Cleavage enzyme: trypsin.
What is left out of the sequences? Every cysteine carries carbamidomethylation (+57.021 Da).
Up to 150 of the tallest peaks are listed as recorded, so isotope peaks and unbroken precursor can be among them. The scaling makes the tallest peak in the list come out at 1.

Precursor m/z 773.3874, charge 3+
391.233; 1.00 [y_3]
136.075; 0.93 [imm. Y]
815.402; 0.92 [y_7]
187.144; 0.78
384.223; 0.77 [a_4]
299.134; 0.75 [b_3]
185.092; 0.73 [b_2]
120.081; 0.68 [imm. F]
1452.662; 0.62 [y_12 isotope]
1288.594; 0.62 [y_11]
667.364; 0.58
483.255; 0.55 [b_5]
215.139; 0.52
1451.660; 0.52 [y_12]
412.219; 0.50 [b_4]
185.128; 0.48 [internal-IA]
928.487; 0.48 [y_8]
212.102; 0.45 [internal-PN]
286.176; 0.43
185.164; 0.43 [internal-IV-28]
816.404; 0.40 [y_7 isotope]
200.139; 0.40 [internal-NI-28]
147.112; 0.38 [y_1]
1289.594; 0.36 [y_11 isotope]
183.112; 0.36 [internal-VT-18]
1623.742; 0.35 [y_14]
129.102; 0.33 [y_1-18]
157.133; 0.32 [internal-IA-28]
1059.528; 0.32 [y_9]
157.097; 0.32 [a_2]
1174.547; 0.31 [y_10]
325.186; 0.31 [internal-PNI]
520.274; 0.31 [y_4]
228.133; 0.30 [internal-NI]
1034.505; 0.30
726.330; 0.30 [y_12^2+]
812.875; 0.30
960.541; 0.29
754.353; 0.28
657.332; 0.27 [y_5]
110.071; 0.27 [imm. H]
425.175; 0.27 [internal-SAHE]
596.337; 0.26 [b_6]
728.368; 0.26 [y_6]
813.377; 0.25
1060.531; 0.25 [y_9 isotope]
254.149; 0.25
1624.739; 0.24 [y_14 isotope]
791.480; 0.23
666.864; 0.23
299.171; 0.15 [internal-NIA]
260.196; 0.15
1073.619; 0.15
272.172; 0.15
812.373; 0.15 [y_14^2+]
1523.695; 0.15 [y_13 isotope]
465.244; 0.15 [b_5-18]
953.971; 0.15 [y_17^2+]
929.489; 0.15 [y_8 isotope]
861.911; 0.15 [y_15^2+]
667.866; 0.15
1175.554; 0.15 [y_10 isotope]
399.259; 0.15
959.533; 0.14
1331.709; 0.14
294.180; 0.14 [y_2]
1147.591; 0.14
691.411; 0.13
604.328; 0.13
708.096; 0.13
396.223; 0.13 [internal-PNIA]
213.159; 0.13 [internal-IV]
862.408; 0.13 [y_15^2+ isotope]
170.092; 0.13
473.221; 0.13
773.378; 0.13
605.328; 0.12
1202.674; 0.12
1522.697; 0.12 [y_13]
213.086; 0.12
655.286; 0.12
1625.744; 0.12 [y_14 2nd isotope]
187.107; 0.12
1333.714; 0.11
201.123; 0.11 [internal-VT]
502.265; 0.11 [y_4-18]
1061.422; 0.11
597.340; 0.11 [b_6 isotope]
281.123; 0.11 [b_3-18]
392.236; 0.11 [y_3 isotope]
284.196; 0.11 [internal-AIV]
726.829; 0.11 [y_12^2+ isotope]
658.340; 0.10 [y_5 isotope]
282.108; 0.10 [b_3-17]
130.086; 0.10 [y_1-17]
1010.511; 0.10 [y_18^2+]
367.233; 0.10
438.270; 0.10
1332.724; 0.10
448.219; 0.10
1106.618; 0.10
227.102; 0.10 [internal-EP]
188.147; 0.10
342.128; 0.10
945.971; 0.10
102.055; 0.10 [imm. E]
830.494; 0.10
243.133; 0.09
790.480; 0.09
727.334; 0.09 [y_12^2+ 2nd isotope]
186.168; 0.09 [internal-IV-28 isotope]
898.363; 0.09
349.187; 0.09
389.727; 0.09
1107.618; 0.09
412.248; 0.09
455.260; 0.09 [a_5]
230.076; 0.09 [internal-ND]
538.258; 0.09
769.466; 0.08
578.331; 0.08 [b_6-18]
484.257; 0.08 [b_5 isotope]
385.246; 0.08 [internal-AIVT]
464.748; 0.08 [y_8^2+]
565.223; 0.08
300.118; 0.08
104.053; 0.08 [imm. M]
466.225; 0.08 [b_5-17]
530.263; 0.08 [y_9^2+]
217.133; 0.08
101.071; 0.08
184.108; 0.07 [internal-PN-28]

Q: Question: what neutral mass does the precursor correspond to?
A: Subtract 1.00728 from the m/z and multiply the result by 3: 2317.140 Da.

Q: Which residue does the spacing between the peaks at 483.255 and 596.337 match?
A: The two peaks differ by 113.082; this matches leucine or isoleucine (L/I), residue mass 113.084.

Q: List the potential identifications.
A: SPNIAIVTAYNDMLSAHEPFK
ID confidence: 0.99
Alternatives: none close